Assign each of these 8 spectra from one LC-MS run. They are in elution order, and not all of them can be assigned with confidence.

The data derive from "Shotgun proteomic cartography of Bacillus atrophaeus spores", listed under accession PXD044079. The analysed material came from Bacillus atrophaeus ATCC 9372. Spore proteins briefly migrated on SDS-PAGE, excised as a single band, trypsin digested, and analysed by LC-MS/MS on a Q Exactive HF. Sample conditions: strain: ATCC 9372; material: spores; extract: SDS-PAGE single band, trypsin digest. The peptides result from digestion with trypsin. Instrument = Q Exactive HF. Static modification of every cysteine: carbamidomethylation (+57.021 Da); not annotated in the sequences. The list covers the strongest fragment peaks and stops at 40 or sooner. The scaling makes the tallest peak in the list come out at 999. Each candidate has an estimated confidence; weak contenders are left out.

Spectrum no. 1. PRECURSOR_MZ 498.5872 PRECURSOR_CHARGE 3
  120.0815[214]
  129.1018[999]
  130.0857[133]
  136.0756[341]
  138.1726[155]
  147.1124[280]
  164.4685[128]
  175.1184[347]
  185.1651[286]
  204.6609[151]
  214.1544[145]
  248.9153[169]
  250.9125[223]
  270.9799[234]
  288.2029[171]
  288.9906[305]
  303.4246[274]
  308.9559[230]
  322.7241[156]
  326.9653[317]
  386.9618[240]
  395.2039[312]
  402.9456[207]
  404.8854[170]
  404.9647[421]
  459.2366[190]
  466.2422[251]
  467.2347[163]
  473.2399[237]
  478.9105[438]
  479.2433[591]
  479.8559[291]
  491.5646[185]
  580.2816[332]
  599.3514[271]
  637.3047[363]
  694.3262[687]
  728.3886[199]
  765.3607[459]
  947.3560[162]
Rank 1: SGKLNVEAGGGGAYGR selected as M+1
Conf.: 0.99
Other candidates: none found
Interpreted peaks:
  120.0815[214] n/a
  129.1018[999] n/a
  130.0857[133] n/a
  136.0756[341] Y immonium
  138.1726[155] n/a
  147.1124[280] n/a
  164.4685[128] n/a
  175.1184[347] y1+
  185.1651[286] n/a
  204.6609[151] n/a
  214.1544[145] n/a
  248.9153[169] n/a
  250.9125[223] n/a
  270.9799[234] n/a
  288.2029[171] n/a
  288.9906[305] n/a
  303.4246[274] n/a
  308.9559[230] n/a
  322.7241[156] n/a
  326.9653[317] n/a
  386.9618[240] n/a
  395.2039[312] y3+
  402.9456[207] n/a
  404.8854[170] n/a
  404.9647[421] n/a
  459.2366[190] n/a
  466.2422[251] y4+
  467.2347[163] n/a
  473.2399[237] n/a
  478.9105[438] n/a
  479.2433[591] n/a
  479.8559[291] n/a
  491.5646[185] n/a
  580.2816[332] y6+
  599.3514[271] b6+
  637.3047[363] y7+
  694.3262[687] y8+
  728.3886[199] b7+
  765.3607[459] y9+
  947.3560[162] n/a

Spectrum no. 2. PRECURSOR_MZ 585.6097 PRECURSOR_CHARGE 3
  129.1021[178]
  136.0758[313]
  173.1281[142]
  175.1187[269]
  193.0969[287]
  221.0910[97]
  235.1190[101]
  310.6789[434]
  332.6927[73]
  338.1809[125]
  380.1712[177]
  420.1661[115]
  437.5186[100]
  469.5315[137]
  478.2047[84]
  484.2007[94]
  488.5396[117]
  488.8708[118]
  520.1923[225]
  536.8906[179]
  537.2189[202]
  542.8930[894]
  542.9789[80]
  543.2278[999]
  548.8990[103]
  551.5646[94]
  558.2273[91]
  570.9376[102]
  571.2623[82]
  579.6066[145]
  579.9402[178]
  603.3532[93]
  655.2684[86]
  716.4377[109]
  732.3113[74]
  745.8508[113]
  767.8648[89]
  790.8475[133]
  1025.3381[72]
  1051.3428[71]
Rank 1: GYTAEGIHGDLTQAKR + a calcium ion in place of two protons (+37.947 Da) (site open)
Conf.: 0.40
Other candidates: none found
Interpreted peaks:
  129.1021[178] n/a
  136.0758[313] Y immonium
  173.1281[142] n/a
  175.1187[269] y1+
  193.0969[287] a2+
  221.0910[97] b2+
  235.1190[101] n/a
  310.6789[434] n/a
  332.6927[73] n/a
  338.1809[125] n/a
  380.1712[177] n/a
  420.1661[115] n/a
  437.5186[100] n/a
  469.5315[137] n/a
  478.2047[84] n/a
  484.2007[94] n/a
  488.5396[117] n/a
  488.8708[118] n/a
  520.1923[225] b10++
  536.8906[179] n/a
  537.2189[202] n/a
  542.8930[894] n/a
  542.9789[80] n/a
  543.2278[999] n/a
  548.8990[103] n/a
  551.5646[94] n/a
  558.2273[91] n/a
  570.9376[102] n/a
  571.2623[82] n/a
  579.6066[145] prec-H2O+++
  579.9402[178] prec-H2O+++ isotope
  603.3532[93] y5+
  655.2684[86] n/a
  716.4377[109] y6+
  732.3113[74] n/a
  745.8508[113] n/a
  767.8648[89] y14++
  790.8475[133] b15++
  1025.3381[72] n/a
  1051.3428[71] n/a

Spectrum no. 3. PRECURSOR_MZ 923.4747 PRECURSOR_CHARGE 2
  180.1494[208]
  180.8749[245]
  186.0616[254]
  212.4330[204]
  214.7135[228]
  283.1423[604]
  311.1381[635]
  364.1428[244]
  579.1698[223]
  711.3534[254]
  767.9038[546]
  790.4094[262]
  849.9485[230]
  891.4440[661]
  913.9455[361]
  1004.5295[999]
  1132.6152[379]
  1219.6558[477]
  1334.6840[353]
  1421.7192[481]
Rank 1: FYLSDSKLTTSQGELR selected as M+1
Conf.: 0.99
Other candidates: none found
Interpreted peaks:
  180.1494[208] n/a
  180.8749[245] n/a
  186.0616[254] n/a
  212.4330[204] n/a
  214.7135[228] n/a
  283.1423[604] a2+
  311.1381[635] b2+
  364.1428[244] n/a
  579.1698[223] n/a
  711.3534[254] y13++
  767.9038[546] y14++
  790.4094[262] y7+
  849.9485[230] n/a
  891.4440[661] y8+
  913.9455[361] prec-H2O++
  1004.5295[999] y9+
  1132.6152[379] y10+
  1219.6558[477] y11+
  1334.6840[353] y12+
  1421.7192[481] y13+

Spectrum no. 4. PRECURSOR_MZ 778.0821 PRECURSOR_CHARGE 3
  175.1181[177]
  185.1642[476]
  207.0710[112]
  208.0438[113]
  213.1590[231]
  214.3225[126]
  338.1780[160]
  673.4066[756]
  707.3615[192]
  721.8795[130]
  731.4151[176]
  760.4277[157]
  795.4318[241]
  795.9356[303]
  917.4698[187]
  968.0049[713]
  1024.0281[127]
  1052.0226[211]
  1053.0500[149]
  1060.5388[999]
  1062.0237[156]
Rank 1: LVGQTEDEN(+0.98)GKRGFVLTLQAR
Conf.: 0.90
Other candidates: none found
Interpreted peaks:
  175.1181[177] y1+
  185.1642[476] a2+
  207.0710[112] n/a
  208.0438[113] n/a
  213.1590[231] b2+
  214.3225[126] n/a
  338.1780[160] n/a
  673.4066[756] y12++
  707.3615[192] y19+++
  721.8795[130] n/a
  731.4151[176] n/a
  760.4277[157] n/a
  795.4318[241] y14++
  795.9356[303] y14++ isotope
  917.4698[187] y16++
  968.0049[713] y17++
  1024.0281[127] n/a
  1052.0226[211] y19-NH3++
  1053.0500[149] n/a
  1060.5388[999] y19++
  1062.0237[156] n/a

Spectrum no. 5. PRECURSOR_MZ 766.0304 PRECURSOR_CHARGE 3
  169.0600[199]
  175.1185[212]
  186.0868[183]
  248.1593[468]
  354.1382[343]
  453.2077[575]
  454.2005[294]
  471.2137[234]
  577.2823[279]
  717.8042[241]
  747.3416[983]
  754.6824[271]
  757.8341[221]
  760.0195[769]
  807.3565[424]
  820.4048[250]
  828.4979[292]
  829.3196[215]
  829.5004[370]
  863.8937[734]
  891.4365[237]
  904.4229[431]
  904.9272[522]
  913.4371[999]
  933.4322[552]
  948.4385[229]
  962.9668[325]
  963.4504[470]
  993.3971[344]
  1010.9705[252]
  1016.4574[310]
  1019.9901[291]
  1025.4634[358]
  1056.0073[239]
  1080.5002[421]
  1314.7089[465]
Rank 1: EGANVVIVYLNEHKDAEETK with a calcium ion in place of two protons (+37.947 Da); the site is not settled
Conf.: 0.40
Other candidates: none found
Interpreted peaks:
  169.0600[199] b2-H2O+
  175.1185[212] n/a
  186.0868[183] int(AN)
  248.1593[468] y2+
  354.1382[343] b4-H2O+
  453.2077[575] b5-H2O+
  454.2005[294] b5-NH3+
  471.2137[234] b5+
  577.2823[279] y5+
  717.8042[241] n/a
  747.3416[983] n/a
  754.6824[271] n/a
  757.8341[221] y12++
  760.0195[769] prec-H2O+++
  807.3565[424] y13++
  820.4048[250] y7+
  828.4979[292] n/a
  829.3196[215] n/a
  829.5004[370] n/a
  863.8937[734] y14++
  891.4365[237] n/a
  904.4229[431] y15-H2O++
  904.9272[522] y15-NH3++
  913.4371[999] y15++
  933.4322[552] n/a
  948.4385[229] n/a
  962.9668[325] y16++
  963.4504[470] n/a
  993.3971[344] n/a
  1010.9705[252] y17-H2O++
  1016.4574[310] b18-NH3++
  1019.9901[291] y17++
  1025.4634[358] n/a
  1056.0073[239] n/a
  1080.5002[421] n/a
  1314.7089[465] n/a

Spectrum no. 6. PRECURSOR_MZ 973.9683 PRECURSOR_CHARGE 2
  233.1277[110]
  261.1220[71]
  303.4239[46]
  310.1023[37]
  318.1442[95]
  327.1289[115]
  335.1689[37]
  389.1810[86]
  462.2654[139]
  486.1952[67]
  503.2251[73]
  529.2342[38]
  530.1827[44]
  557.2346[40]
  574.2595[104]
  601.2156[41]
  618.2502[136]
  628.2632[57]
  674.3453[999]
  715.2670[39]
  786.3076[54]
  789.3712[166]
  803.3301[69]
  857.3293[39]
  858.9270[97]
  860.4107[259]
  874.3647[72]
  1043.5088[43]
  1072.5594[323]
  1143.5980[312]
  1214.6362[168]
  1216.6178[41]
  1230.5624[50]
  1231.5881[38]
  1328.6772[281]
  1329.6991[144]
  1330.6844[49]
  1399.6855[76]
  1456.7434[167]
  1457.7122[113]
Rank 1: NDPYGANAAVIADPDTVSR selected as M+1
Conf.: 0.99
Other candidates: none found
Interpreted peaks:
  233.1277[110] int(PY-CO)
  261.1220[71] int(PY)
  303.4239[46] n/a
  310.1023[37] b3-NH3+
  318.1442[95] int(PYG)
  327.1289[115] b3+
  335.1689[37] n/a
  389.1810[86] int(PYGA)
  462.2654[139] y4+
  486.1952[67] n/a
  503.2251[73] int(PYGAN)
  529.2342[38] n/a
  530.1827[44] b5-NH3+
  557.2346[40] n/a
  574.2595[104] int(PYGANA)
  601.2156[41] n/a
  618.2502[136] b6+
  628.2632[57] n/a
  674.3453[999] y6+
  715.2670[39] b7-NH3+
  786.3076[54] b8-NH3+
  789.3712[166] y7+
  803.3301[69] b8+
  857.3293[39] n/a
  858.9270[97] y17++
  860.4107[259] y8+
  874.3647[72] b9+
  1043.5088[43] n/a
  1072.5594[323] y10+
  1143.5980[312] y11+
  1214.6362[168] y12+
  1216.6178[41] n/a
  1230.5624[50] n/a
  1231.5881[38] n/a
  1328.6772[281] y13+
  1329.6991[144] n/a
  1330.6844[49] n/a
  1399.6855[76] n/a
  1456.7434[167] y15+
  1457.7122[113] n/a

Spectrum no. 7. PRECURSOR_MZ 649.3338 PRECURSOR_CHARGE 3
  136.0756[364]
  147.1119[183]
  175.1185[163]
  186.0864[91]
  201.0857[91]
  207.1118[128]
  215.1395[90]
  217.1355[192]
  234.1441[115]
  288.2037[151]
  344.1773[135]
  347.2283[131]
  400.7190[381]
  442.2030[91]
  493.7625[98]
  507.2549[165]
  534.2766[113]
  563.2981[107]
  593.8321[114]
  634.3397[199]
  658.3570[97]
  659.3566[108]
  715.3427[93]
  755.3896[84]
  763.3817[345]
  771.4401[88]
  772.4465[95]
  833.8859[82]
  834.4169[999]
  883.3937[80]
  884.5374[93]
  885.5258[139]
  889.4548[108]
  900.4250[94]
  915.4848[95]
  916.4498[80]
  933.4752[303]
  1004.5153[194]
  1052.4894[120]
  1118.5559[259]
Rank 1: M(+15.99)NKTE(-18.01)LINAVAEASELSK
Conf.: 0.45
Other candidates: M(+15.99)NKT(-18.01)ELINAVAEASELSK [0.35]
Interpreted peaks for the leading candidate:
  136.0756[364] n/a
  147.1119[183] y1+
  175.1185[163] n/a
  186.0864[91] int(NA)
  201.0857[91] int(AE)
  207.1118[128] n/a
  215.1395[90] n/a
  217.1355[192] n/a
  234.1441[115] y2+
  288.2037[151] n/a
  344.1773[135] n/a
  347.2283[131] y3+
  400.7190[381] n/a
  442.2030[91] n/a
  493.7625[98] y10-H2O++
  507.2549[165] b9++
  534.2766[113] n/a
  563.2981[107] y5+
  593.8321[114] n/a
  634.3397[199] y6+
  658.3570[97] n/a
  659.3566[108] n/a
  715.3427[93] b6+
  755.3896[84] n/a
  763.3817[345] y7+
  771.4401[88] n/a
  772.4465[95] n/a
  833.8859[82] n/a
  834.4169[999] y8+
  883.3937[80] n/a
  884.5374[93] n/a
  885.5258[139] n/a
  889.4548[108] n/a
  900.4250[94] b17++
  915.4848[95] y9-H2O+
  916.4498[80] y9-NH3+
  933.4752[303] y9+
  1004.5153[194] y10+
  1052.4894[120] n/a
  1118.5559[259] y11+

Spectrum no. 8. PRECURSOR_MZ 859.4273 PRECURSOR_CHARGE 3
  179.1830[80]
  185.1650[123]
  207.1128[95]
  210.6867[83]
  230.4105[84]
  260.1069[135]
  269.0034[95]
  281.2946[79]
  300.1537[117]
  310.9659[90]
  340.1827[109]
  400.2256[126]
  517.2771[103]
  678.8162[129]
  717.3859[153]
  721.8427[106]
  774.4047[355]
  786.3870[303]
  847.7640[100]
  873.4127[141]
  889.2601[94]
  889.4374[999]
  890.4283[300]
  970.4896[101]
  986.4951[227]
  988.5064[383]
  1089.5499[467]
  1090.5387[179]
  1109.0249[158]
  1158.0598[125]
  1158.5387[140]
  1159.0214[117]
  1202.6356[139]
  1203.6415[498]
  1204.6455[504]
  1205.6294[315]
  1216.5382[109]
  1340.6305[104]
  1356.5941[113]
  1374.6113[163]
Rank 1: CINRLESIDDGTLTVN(+0.98)GTVINDR
Conf.: 0.90
Other candidates: none found
Interpreted peaks:
  179.1830[80] n/a
  185.1650[123] n/a
  207.1128[95] n/a
  210.6867[83] n/a
  230.4105[84] n/a
  260.1069[135] n/a
  269.0034[95] n/a
  281.2946[79] n/a
  300.1537[117] n/a
  310.9659[90] n/a
  340.1827[109] n/a
  400.2256[126] n/a
  517.2771[103] y4+
  678.8162[129] b12-H2O++
  717.3859[153] y6+
  721.8427[106] n/a
  774.4047[355] y7+
  786.3870[303] b6+
  847.7640[100] n/a
  873.4127[141] b7+
  889.2601[94] n/a
  889.4374[999] y8+
  890.4283[300] n/a
  970.4896[101] y9-H2O+
  986.4951[227] b8+
  988.5064[383] y9+
  1089.5499[467] y10+
  1090.5387[179] n/a
  1109.0249[158] n/a
  1158.0598[125] n/a
  1158.5387[140] n/a
  1159.0214[117] n/a
  1202.6356[139] y11+
  1203.6415[498] n/a
  1204.6455[504] n/a
  1205.6294[315] n/a
  1216.5382[109] n/a
  1340.6305[104] n/a
  1356.5941[113] b12-H2O+
  1374.6113[163] b12+